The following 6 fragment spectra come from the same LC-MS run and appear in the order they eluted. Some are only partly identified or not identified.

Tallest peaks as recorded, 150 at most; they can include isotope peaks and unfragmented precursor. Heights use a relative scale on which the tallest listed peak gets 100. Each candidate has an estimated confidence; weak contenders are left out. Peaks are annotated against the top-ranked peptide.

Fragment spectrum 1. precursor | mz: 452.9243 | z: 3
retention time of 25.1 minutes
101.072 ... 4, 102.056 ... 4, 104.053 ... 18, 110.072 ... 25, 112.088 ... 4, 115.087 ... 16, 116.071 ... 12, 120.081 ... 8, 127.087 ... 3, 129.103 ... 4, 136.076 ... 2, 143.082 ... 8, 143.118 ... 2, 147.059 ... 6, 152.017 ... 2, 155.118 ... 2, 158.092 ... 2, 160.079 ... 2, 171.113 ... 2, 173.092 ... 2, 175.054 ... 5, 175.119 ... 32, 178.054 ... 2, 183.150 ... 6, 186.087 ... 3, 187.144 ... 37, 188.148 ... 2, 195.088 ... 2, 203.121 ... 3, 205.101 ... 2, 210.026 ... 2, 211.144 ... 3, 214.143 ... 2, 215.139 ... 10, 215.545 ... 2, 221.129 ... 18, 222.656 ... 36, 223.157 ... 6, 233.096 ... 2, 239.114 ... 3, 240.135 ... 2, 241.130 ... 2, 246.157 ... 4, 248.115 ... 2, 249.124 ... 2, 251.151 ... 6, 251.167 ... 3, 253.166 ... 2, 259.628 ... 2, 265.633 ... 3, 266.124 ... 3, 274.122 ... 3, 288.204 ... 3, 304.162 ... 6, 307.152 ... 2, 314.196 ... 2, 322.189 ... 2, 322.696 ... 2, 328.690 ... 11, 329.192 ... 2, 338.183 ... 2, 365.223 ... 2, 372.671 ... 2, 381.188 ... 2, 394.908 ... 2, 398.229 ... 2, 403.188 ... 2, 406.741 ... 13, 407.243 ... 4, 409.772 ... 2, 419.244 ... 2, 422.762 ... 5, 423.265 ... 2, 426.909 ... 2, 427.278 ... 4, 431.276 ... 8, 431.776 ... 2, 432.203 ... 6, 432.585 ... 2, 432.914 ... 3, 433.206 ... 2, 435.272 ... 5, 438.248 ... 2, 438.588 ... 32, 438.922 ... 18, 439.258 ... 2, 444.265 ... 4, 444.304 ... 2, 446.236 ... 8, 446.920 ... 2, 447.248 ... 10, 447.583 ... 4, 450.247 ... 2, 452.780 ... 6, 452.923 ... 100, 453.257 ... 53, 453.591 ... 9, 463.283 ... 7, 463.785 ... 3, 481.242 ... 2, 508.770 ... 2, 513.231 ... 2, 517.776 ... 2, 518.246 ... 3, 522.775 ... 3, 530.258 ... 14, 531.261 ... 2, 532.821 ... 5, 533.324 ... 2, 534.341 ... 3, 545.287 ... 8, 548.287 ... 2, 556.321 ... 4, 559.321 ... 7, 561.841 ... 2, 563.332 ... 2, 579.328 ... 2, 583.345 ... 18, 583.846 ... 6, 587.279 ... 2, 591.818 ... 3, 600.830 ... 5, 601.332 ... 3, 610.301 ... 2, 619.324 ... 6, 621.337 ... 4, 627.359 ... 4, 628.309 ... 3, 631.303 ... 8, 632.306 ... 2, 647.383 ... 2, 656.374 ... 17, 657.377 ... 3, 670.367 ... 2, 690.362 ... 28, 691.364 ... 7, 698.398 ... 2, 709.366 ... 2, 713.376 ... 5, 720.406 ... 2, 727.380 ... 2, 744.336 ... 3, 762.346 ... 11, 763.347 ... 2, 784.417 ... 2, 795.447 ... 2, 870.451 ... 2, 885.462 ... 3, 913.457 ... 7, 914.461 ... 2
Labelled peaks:
mz,ion
175.119,y1
444.304,y3
222.656,y3++
322.696,y5++
406.741,y7++
463.283,y8++
394.908,y10+++
175.054,b1
432.203,b3
545.287,b4
713.376,b6
784.417,b7
913.457,b8
158.092,y1-NH3
314.196,y2-NH3
427.278,y3-NH3
214.143,y3-NH3++
556.321,y4-NH3
627.359,y5-NH3
698.398,y6-NH3
795.447,y7-NH3
398.229,y7-NH3++
532.821,y9-NH3++
583.345,y10-NH3++
147.059,a1
885.462,a8
446.920,precursor-H2O+++
447.248,precursor-NH3+++
452.923,precursor+++
240.135,int. PAA
102.056,immonium E
104.053,immonium M
112.088,immonium R-NH3
223.157,y3++ M+1
407.243,y7++ M+1
433.206,b3 M+1
447.583,precursor-NH3+++ M+1
453.257,precursor+++ M+1
453.591,precursor+++ M+2
463.785,y8++ M+1
533.324,y9-NH3++ M+1
583.846,y10-NH3++ M+1
914.461,b8 M+1
Assignment: [+43.0058]-MTRLPAAEIRR - low, 50%

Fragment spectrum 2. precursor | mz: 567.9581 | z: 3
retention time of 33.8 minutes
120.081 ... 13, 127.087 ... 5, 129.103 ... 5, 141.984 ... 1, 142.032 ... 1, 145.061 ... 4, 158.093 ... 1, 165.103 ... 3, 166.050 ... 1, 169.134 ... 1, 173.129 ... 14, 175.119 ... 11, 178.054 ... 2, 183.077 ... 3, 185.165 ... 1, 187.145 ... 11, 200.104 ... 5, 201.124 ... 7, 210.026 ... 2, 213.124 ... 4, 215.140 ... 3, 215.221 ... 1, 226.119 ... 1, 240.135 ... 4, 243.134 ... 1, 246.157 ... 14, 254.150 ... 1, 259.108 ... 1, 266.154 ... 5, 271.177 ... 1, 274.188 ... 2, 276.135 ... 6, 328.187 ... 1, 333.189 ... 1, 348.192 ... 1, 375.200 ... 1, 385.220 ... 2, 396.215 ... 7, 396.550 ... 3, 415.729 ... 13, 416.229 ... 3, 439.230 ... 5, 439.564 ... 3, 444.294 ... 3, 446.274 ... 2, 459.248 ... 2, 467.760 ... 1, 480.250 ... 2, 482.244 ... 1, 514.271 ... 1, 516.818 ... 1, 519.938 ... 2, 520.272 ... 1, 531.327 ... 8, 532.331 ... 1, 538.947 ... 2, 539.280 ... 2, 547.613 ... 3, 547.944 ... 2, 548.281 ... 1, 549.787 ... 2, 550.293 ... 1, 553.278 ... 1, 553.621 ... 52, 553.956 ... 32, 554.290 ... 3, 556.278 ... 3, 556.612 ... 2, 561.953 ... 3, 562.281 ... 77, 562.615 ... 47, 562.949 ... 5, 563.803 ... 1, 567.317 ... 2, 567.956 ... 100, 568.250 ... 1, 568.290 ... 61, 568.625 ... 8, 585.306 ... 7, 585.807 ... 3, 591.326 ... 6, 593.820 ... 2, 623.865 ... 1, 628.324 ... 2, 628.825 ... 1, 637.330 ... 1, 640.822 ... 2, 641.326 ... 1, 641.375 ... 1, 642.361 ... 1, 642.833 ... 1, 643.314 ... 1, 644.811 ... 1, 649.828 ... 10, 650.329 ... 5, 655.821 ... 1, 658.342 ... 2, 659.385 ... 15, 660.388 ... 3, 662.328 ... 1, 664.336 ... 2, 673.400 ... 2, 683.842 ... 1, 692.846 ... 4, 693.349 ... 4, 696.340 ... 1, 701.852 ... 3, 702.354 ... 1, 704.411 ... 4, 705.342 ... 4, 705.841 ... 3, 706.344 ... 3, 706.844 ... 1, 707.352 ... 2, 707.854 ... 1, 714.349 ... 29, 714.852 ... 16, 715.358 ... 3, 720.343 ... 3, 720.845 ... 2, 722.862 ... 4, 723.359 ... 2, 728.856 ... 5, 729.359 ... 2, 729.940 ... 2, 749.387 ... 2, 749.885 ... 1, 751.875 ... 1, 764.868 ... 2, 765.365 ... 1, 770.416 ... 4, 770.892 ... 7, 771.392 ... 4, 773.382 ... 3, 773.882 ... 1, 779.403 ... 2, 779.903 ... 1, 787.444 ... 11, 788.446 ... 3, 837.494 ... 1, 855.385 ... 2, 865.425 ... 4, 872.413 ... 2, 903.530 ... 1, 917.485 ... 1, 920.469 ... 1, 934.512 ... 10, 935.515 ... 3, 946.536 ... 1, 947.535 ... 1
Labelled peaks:
mz,ion
175.119,y1
246.157,y2
375.200,y3
266.154,y4++
415.729,y7++
480.250,y8++
593.820,y10++
658.342,y11++
439.230,y11+++
722.862,y12++
482.244,y12+++
779.403,y13++
519.938,y13+++
145.061,b1
872.413,b7
664.336,b11++
728.856,b12++
158.093,y1-NH3
514.271,y4-NH3
643.314,y5-NH3
714.349,y6-NH3
549.787,y9-NH3++
585.306,y10-NH3++
649.828,y11-NH3++
770.892,y13-NH3++
240.135,b2-H2O
855.385,b7-NH3
655.821,b11-NH3++
720.343,b12-NH3++
561.953,precursor-H2O+++
562.281,precursor-NH3+++
567.956,precursor+++
215.140,int. IE-CO
243.134,int. IE
385.220,int. REV
416.229,y7++ M+1
439.564,y11+++ M+1
520.272,y13+++ M+1
550.293,y9-NH3++ M+1
562.615,precursor-NH3+++ M+1
562.949,precursor-NH3+++ M+2
568.290,precursor+++ M+1
568.625,precursor+++ M+2
585.807,y10-NH3++ M+1
650.329,y11-NH3++ M+1
715.358,y6-NH3 M+1
720.845,b12-NH3++ M+1
723.359,y12++ M+1
729.359,b12++ M+1
771.392,y13-NH3++ M+1
779.903,y13++ M+1
Assignment: [+43.0058]-TIEEAREVAEREAR - high, 90%

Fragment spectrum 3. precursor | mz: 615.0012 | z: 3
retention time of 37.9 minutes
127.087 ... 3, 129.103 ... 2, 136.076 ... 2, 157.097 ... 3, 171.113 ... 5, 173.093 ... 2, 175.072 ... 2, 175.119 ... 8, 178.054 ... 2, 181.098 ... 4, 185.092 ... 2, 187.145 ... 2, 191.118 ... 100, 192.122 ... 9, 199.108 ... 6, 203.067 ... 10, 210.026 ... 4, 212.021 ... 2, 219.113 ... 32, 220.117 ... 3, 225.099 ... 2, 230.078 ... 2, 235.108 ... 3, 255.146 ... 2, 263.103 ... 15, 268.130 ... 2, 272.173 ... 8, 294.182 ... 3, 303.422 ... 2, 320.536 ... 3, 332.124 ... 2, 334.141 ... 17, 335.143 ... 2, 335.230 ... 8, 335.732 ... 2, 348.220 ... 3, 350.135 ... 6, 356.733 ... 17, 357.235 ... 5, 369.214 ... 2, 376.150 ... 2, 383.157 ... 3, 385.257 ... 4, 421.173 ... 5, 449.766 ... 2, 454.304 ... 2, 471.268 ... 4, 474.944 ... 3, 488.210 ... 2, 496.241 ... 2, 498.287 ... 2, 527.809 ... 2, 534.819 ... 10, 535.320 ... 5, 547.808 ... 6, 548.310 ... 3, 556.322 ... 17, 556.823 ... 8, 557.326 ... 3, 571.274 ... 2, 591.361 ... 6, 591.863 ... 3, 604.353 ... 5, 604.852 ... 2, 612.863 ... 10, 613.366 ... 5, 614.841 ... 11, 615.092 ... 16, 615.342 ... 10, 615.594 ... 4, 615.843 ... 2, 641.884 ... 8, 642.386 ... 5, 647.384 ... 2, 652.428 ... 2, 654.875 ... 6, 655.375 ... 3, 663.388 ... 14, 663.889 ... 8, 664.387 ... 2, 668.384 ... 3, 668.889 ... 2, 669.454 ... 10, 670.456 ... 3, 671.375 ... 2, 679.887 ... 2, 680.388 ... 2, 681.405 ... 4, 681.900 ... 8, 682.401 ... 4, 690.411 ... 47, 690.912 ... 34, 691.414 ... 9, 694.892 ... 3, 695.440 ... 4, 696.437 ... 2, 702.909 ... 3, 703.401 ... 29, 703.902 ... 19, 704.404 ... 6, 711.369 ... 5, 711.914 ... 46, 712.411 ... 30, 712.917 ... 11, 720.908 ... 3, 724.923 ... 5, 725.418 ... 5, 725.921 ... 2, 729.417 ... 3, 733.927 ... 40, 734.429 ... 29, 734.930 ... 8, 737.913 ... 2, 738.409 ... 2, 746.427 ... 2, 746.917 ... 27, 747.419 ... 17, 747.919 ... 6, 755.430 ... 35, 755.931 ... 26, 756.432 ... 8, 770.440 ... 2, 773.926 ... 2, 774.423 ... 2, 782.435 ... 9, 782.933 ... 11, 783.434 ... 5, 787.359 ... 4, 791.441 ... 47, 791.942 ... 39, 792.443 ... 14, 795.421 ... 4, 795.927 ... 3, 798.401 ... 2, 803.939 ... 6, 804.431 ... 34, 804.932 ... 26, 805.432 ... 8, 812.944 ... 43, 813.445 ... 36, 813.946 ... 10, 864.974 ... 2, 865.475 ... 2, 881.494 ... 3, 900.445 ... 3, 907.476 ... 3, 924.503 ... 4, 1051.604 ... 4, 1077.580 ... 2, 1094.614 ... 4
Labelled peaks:
mz,ion
175.119,y1
272.173,y2
385.257,y3
356.733,y5++
471.268,y8++
527.809,y9++
556.322,y10++
612.863,y11++
663.388,y12++
711.914,y13++
755.430,y14++
812.944,y15++
219.113,b2
334.141,b3
421.173,b4
255.146,y2-NH3
348.220,y5-NH3++
924.503,y8-NH3
1094.614,y10-NH3
547.808,y10-NH3++
604.353,y11-NH3++
654.875,y12-NH3++
702.909,y13-H2O++
703.401,y13-NH3++
746.427,y14-H2O++
746.917,y14-NH3++
803.939,y15-H2O++
804.431,y15-NH3++
191.118,a2
157.097,int. SP-CO
171.113,int. LG
175.072,int. DS-CO
181.098,int. PT-H2O
185.092,int. SP
199.108,int. PT
203.067,int. DS
230.078,int. GGD
235.108,int. FD-CO
263.103,int. FD
332.124,int. FDS-H2O
350.135,int. FDS
369.214,int. PTLG
192.122,a2 M+1
220.117,b2 M+1
335.143,b3 M+1
357.235,y5++ M+1
548.310,y10-NH3++ M+1
556.823,y10++ M+1
557.326,y10++ M+2
604.852,y11-NH3++ M+1
613.366,y11++ M+1
655.375,y12-NH3++ M+1
663.889,y12++ M+1
664.387,y12++ M+2
703.902,y13-NH3++ M+1
704.404,y13-NH3++ M+2
712.411,y13++ M+1
712.917,y13++ M+2
747.419,y14-NH3++ M+1
747.919,y14-NH3++ M+2
755.931,y14++ M+1
756.432,y14++ M+2
804.932,y15-NH3++ M+1
805.432,y15-NH3++ M+2
813.445,y15++ M+1
813.946,y15++ M+2
Assignment: AFDSPTLGLGGDK[+43.0058]RLPR - very low, 30%

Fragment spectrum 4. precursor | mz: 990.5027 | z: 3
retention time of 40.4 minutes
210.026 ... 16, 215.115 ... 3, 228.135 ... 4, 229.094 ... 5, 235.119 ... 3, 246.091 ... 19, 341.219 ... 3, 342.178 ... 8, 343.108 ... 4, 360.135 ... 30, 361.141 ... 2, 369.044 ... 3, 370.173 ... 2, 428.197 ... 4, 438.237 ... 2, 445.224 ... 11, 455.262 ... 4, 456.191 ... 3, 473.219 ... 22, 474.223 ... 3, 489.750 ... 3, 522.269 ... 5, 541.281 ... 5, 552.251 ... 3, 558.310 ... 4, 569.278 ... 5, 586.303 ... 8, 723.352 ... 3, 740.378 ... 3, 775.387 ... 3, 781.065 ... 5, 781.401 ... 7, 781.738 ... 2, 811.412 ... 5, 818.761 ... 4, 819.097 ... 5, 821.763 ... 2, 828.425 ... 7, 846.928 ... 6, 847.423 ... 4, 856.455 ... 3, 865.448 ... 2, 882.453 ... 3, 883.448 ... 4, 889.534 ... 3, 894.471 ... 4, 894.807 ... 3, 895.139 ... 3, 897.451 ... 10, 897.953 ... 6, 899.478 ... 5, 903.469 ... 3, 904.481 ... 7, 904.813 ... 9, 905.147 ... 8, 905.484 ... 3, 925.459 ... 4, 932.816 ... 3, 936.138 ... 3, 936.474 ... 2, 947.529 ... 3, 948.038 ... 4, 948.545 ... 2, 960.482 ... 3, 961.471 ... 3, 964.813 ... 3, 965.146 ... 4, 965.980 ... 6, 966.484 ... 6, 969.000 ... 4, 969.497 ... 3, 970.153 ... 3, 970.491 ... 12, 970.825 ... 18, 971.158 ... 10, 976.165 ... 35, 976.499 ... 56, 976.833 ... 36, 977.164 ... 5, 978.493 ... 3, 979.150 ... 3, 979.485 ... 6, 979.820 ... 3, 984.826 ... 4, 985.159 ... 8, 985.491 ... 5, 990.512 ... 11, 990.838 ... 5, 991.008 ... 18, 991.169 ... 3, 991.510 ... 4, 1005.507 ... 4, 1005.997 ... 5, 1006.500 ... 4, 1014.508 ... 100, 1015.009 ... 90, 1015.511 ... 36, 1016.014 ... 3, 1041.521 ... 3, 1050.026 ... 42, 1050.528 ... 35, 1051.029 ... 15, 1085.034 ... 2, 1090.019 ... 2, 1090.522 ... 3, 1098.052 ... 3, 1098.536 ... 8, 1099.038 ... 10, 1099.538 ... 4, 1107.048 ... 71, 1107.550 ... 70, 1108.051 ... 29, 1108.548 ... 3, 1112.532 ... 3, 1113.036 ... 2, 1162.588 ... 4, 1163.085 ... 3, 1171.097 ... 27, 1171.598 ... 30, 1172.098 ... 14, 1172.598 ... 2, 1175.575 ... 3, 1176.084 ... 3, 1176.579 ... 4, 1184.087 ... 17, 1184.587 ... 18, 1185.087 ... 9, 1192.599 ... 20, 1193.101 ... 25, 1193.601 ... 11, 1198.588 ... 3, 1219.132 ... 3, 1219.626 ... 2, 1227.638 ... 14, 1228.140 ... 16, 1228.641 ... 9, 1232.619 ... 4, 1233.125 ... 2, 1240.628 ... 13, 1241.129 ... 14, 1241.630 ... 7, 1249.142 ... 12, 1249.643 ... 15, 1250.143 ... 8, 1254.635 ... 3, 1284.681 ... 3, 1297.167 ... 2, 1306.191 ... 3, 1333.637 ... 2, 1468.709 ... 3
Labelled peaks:
mz,ion
522.269,y4
978.493,y7
489.750,y7++
811.412,y14++
846.928,y15++
897.451,y16++
965.980,y17++
1014.508,y18++
1050.026,y19++
1107.048,y20++
1192.599,y21++
1249.142,y22++
246.091,b2
360.135,b3
473.219,b4
586.303,b5
775.387,y6-NH3
960.482,y7-H2O
961.471,y7-NH3
1333.637,y11-NH3
1005.507,y18-H2O++
1005.997,y18-NH3++
1041.521,y19-NH3++
1098.052,y20-H2O++
1098.536,y20-NH3++
1184.087,y21-NH3++
1240.628,y22-NH3++
1297.167,y23-NH3++
343.108,b3-NH3
456.191,b4-NH3
569.278,b5-NH3
740.378,b6-NH3
925.459,b8-NH3
445.224,a4
558.310,a5
984.826,precursor-NH3+++
228.135,int. NL
229.094,int. NN
235.119,int. PH
341.219,int. NLL
342.178,int. NNL
455.262,int. NNLL
361.141,b3 M+1
474.223,b4 M+1
847.423,y15++ M+1
897.953,y16++ M+1
966.484,y17++ M+1
985.159,precursor-NH3+++ M+1
985.491,precursor-NH3+++ M+2
1006.500,y18-NH3++ M+1
1015.009,y18++ M+1
1015.511,y18++ M+2
1016.014,y18++ M+3
1050.528,y19++ M+1
1051.029,y19++ M+2
1099.038,y20-NH3++ M+1
1099.538,y20-NH3++ M+2
1107.550,y20++ M+1
1108.051,y20++ M+2
1108.548,y20++ M+3
1184.587,y21-NH3++ M+1
1185.087,y21-NH3++ M+2
1193.101,y21++ M+1
1193.601,y21++ M+2
1241.129,y22-NH3++ M+1
1241.630,y22-NH3++ M+2
1249.643,y22++ M+1
1250.143,y22++ M+2
Assignment: MNNLLK[+43.0058]NAPHTATAVAATEWNRPYSR - high, 90%

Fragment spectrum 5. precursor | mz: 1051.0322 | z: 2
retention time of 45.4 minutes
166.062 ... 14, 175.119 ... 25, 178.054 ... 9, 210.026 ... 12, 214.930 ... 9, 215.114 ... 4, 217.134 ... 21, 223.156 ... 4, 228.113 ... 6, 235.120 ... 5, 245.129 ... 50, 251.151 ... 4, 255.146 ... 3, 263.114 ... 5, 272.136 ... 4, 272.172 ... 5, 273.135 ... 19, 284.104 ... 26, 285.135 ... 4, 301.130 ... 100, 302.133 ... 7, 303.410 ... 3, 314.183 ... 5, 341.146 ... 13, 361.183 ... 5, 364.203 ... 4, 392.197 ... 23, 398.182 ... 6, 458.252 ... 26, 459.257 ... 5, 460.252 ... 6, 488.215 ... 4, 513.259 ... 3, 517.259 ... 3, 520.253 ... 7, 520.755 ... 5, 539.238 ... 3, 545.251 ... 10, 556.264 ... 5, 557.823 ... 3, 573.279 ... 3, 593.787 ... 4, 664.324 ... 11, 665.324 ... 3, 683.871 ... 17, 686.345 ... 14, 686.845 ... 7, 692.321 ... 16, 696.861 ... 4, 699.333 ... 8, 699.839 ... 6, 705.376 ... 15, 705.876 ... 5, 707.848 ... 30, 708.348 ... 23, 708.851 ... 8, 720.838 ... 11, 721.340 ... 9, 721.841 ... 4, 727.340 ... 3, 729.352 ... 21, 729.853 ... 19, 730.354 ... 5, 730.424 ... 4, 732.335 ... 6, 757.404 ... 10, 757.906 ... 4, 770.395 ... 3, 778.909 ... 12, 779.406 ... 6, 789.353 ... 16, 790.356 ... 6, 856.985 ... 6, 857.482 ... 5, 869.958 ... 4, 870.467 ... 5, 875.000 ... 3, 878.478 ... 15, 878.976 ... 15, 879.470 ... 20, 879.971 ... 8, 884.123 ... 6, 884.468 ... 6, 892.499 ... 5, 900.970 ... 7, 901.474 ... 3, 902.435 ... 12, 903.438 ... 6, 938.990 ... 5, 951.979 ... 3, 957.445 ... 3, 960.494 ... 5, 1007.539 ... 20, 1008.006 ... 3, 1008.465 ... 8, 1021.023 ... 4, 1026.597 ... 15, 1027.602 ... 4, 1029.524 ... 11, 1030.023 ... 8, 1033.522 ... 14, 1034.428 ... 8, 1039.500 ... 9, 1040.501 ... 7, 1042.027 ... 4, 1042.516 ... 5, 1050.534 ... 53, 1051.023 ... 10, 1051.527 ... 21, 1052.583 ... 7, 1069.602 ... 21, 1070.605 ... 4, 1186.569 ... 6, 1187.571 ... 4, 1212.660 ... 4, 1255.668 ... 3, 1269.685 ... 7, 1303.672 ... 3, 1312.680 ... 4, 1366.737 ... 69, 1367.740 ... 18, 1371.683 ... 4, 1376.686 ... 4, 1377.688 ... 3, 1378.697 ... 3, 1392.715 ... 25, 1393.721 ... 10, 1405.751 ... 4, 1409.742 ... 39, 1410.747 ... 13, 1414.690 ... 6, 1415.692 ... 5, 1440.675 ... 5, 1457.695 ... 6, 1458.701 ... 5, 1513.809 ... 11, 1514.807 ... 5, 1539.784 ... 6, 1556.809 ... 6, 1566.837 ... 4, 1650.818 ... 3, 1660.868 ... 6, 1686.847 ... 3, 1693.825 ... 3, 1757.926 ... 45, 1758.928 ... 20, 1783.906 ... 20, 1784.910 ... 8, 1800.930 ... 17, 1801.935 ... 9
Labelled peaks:
mz,ion
175.119,y1
361.183,y3
460.252,y4
730.424,y6
1069.602,y9
1255.668,y11
1312.680,y12
1409.742,y13
705.376,y13++
1556.809,y14
778.909,y14++
1800.930,y16
900.970,y16++
301.130,b2
398.182,b3
545.251,b4
692.321,b5
1392.715,y13-NH3
696.861,y13-NH3++
1539.784,y14-NH3
770.395,y14-NH3++
1686.847,y15-NH3
1783.906,y16-NH3
960.494,y17-H2O++
273.135,a2
517.259,a4
664.324,a5
1042.027,precursor-H2O++
1042.516,precursor-NH3++
341.146,int. PGGE
392.197,int. PFF
302.133,b2 M+1
665.324,a5 M+1
705.876,y13++ M+1
779.406,y14++ M+1
901.474,y16++ M+1
1070.605,y9 M+1
1393.721,y13-NH3 M+1
1410.747,y13 M+1
1784.910,y16-NH3 M+1
1801.935,y16 M+1
Assignment: YHPFFPGGEPLEVK[+43.0058]VGER - low, 40%

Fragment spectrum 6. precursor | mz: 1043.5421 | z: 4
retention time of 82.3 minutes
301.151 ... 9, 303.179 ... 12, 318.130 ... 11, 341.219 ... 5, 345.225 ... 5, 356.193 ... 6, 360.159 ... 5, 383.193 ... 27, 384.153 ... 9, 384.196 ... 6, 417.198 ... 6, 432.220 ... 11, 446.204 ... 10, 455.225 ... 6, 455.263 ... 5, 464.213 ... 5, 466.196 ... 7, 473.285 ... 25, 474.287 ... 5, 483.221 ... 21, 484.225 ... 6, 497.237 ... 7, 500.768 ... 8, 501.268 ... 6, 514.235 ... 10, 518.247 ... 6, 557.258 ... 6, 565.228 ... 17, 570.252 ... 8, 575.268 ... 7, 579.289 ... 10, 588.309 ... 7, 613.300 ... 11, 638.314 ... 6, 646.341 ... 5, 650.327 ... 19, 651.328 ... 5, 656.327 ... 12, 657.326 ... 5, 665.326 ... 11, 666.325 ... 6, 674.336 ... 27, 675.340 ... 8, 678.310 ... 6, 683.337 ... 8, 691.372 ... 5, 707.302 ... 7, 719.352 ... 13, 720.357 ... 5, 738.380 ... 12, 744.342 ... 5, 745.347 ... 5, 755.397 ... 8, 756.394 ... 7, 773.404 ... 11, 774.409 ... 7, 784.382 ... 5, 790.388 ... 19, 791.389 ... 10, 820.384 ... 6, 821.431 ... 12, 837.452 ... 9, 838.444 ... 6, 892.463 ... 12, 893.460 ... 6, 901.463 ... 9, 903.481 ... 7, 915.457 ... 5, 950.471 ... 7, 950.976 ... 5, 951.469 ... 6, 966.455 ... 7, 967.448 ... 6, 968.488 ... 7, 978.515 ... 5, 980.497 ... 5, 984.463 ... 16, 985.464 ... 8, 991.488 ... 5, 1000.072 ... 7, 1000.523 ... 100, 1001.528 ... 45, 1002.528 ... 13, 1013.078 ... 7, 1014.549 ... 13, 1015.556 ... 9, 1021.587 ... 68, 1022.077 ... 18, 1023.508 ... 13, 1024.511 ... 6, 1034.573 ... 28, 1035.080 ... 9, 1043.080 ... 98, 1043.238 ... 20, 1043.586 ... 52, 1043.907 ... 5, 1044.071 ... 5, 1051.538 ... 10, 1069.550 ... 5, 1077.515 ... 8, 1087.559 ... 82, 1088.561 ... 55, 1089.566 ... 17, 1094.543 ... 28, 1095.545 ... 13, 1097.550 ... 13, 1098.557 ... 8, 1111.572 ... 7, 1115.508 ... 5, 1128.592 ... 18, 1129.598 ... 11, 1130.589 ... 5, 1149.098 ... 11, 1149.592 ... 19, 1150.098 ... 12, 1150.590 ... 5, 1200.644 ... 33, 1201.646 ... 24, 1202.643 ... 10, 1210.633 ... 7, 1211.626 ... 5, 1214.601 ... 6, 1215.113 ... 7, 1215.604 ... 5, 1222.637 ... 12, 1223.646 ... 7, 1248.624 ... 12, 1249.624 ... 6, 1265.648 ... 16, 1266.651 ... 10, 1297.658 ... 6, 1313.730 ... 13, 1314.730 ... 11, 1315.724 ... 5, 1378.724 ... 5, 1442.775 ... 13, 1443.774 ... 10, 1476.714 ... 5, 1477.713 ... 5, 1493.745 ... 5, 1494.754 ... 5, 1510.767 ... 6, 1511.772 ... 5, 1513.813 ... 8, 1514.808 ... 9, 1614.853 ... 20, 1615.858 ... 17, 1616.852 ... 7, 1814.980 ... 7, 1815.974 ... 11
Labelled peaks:
mz,ion
345.225,y3
473.285,y4
588.309,y5
719.352,y6
790.388,y7
903.481,y8
1000.523,y9
500.768,y9++
1087.559,y10
1200.644,y11
1313.730,y12
1442.775,y13
1513.813,y14
1614.853,y15
1814.980,y17
1149.098,y22++
318.130,b3
417.198,b4
518.247,b5
575.268,b6
674.336,b7
773.404,b8
901.463,b9
1014.549,b10
1128.592,b11
1510.767,b15
1069.550,y10-H2O
557.258,b6-H2O
656.327,b7-H2O
755.397,b8-H2O
1111.572,b11-NH3
1265.648,b13-NH3
1493.745,b15-NH3
646.341,a7
301.151,int. NVS
341.219,int. VQL
356.193,int. QLN
360.159,int. VEM
383.193,int. PGVE
384.153,int. PGDN
455.263,int. VQLN
483.221,int. PGDNV
514.235,int. PGVEM
570.252,int. PGDNVS
613.300,int. PGVEMV
384.196,int. PGVE M+1
474.287,y4 M+1
484.225,int. PGDNV M+1
501.268,y9++ M+1
657.326,b7-H2O M+1
675.340,b7 M+1
720.357,y6 M+1
756.394,b8-H2O M+1
774.409,b8 M+1
791.389,y7 M+1
1001.528,y9 M+1
1002.528,y9 M+2
1015.556,b10 M+1
1088.561,y10 M+1
1089.566,y10 M+2
1129.598,b11 M+1
1149.592,y22++ M+1
1150.098,y22++ M+2
1150.590,y22++ M+3
1201.646,y11 M+1
1202.643,y11 M+2
1266.651,b13-NH3 M+1
1314.730,y12 M+1
1315.724,y12 M+2
1443.774,y13 M+1
1494.754,b15-NH3 M+1
1511.772,b15 M+1
1514.808,y14 M+1
1615.858,y15 M+1
1616.852,y15 M+2
1815.974,y17 M+1
Assignment: TTDVTGVVQLNPGVEMVMPGDNVSITAELISPIAMDQGLR isolated at M+3 - high, 85%

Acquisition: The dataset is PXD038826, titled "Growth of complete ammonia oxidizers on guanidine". The sample was taken from Candidatus Nitrospira inopinata. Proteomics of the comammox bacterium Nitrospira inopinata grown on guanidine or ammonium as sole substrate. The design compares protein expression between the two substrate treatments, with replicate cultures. Cells lysed in urea/thiourea, reduced with DTT, alkylated with iodoacetamide, trypsin digested, desalted on C18 ZipTips; nanoLC-MS on Q Exactive HF, Orbitrap MS 350-1550 m/z at 120,000 resolution. The digestion used trypsin. Fragmentation by HCD; spectra measured on Q Exactive HF.